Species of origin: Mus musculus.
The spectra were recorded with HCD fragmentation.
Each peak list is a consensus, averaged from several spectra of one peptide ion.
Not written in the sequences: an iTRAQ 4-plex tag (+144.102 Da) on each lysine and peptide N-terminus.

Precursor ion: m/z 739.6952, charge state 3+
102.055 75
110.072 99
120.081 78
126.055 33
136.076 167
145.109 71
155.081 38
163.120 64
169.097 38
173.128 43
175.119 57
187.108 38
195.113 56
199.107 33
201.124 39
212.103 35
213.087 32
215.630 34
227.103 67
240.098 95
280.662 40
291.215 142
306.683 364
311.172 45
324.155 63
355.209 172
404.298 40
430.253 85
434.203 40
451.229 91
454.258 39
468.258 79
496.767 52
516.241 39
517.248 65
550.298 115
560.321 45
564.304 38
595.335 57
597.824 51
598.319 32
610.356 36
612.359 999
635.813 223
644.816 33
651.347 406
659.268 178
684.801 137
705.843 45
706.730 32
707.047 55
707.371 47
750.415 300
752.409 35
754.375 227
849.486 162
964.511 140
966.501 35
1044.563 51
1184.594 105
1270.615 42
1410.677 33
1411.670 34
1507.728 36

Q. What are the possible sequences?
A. ERVT[Phospho]PPEGYDVVTVFRE
Estimated probability: 99%

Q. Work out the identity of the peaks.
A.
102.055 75 imm. E
110.072 99 none
120.081 78 imm. F
126.055 33 none
136.076 167 imm. Y
145.109 71 whole tag
155.081 38 none
163.120 64 none
169.097 38 none
173.128 43 internal VT-28
175.119 57 none
187.108 38 none
195.113 56 internal PP
199.107 33 internal PE-28
201.124 39 internal VT
212.103 35 none
213.087 32 none
215.630 34 b2^2+
227.103 67 internal PE
240.098 95 none
280.662 40 none
291.215 142 none
306.683 364 b4-98^2+
311.172 45 none
324.155 63 internal PPE
355.209 172 b5-98^2+
404.298 40 none
430.253 85 b2
434.203 40 y3-17
451.229 91 y3
454.258 39 none
468.258 79 b7-98^2+
496.767 52 b8-98^2+
516.241 39 none
517.248 65 b7^2+
550.298 115 y4
560.321 45 none
564.304 38 none
595.335 57 none
597.824 51 none
598.319 32 none
610.356 36 none
612.359 999 b4-98
635.813 223 b10-98^2+
644.816 33 none
651.347 406 y5
659.268 178 internal PPEGYD
684.801 137 b10^2+
705.843 45 y12^2+
706.730 32 none
707.047 55 none
707.371 47 none
750.415 300 y6
752.409 35 none
754.375 227 y13^2+
849.486 162 y7
964.511 140 y8
966.501 35 none
1044.563 51 none
1184.594 105 y10
1270.615 42 b10-98
1410.677 33 y12
1411.670 34 y12 iso1
1507.728 36 none

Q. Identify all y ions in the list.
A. y3, y4, y5, y6, y7, y8, y10, y12 and y13.

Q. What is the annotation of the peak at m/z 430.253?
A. The peak at m/z 430.253 is assigned to b2, which represents the first 2 residues (ER), charge 1+.

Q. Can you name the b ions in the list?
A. b2, b7 and b10.

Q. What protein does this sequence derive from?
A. PDZ and LIM domain protein 1 (Pdlim1, O70400), residues 311 to 327.